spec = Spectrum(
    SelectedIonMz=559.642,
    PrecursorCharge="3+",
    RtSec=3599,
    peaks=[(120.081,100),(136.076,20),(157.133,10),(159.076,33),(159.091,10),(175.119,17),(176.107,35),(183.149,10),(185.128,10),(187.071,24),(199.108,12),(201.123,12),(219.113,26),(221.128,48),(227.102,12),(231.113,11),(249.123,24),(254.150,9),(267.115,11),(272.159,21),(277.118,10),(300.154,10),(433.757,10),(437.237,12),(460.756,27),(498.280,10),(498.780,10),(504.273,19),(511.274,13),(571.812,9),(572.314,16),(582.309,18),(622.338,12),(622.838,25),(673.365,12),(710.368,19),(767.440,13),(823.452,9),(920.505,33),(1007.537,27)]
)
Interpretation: DALSALVSPLQAHAQR
Estimated confidence: 0.99
Mods: none
Elemental formula: C72H121N23O23
Explained intensity: 35%
Bond coverage: 9 of 15
Source protein: N-acetylmannosamine kinase (nanK, Q8X9H0)
Location: 43-58
Observed mass: 1675.904 Da
Peak labels:
159.08 → a2
175.12 → y1
187.07 → b2
272.16 → a3
300.15 → b3
460.76 → y8^2+
504.27 → y9^2+
511.27 → y4
582.31 → y5
710.37 → y6
823.45 → y7
920.51 → y8
1007.54 → y9

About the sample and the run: This sample is of Escherichia coli origin. Digestion: trypsin. For these measurements the instrument was Q Exactive and fragmentation was done by HCD.